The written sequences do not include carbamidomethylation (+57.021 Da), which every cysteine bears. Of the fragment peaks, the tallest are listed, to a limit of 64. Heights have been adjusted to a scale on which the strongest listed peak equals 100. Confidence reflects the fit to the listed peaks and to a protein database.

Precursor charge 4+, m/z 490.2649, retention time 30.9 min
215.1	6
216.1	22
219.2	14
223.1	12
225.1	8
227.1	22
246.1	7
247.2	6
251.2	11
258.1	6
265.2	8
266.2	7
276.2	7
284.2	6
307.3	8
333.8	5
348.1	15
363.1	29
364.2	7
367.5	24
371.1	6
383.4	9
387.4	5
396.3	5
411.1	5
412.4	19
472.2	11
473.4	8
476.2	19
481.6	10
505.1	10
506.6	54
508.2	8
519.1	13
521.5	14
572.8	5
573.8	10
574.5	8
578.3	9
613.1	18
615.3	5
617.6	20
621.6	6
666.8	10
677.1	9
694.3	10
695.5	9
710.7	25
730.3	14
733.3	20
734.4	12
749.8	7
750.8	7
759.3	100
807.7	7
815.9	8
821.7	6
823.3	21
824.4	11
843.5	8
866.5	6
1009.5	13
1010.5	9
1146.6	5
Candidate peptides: {"ILTNPSVSHGEPLHISEK": "99%"}
Mods: none
Chemical formula: C86H140N24O28
Theoretical neutral mass: 1957.0269 Da
Precursor mass error: +1.8 ppm
Intensity explained: 54%
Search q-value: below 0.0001
Protein: Polyketide synthase PksJ (pksJ, P40806)
Neutral mass: 1957.030 Da
Annotation:
| m/z | ion |
|---|---|
| 276.2 | y2 |
| 363.1 | y3 |
| 476.2 | y4 |
| 307.3 | y5²⁺ |
| 823.3 | y7 |
| 412.4 | y7²⁺ |
| 1009.5 | y9 |
| 505.1 | y9²⁺ |
| 1146.6 | y10 |
| 573.8 | y10²⁺ |
| 617.6 | y11²⁺ |
| 666.8 | y12²⁺ |
| 710.7 | y13²⁺ |
| 759.3 | y14²⁺ |
| 506.6 | y14³⁺ |
| 815.9 | y15²⁺ |
| 866.5 | y16²⁺ |
| 227.1 | b2 |
| 258.1 | y2-H2O |
| 749.8 | y14-H2O²⁺ |
| 733.3 | b14-NH3²⁺ or b14-H2O²⁺ |
| 364.2 | y3 M+1 |
| 824.4 | y7 M+1 |
| 1010.5 | y9 M+1 |

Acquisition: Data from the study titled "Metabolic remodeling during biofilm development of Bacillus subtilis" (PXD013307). Species sampled: Bacillus subtilis subsp. subtilis NCIB 3610 = ATCC 6051 = DSM 10. Experimental condition: strain: NCIB 3610; material: pellicle biofilm cells; time: 32 h. The digest was prepared with trypsin. Fragmentation used: HCD. The fragment scans are low resolution (about ±0.5 m/z).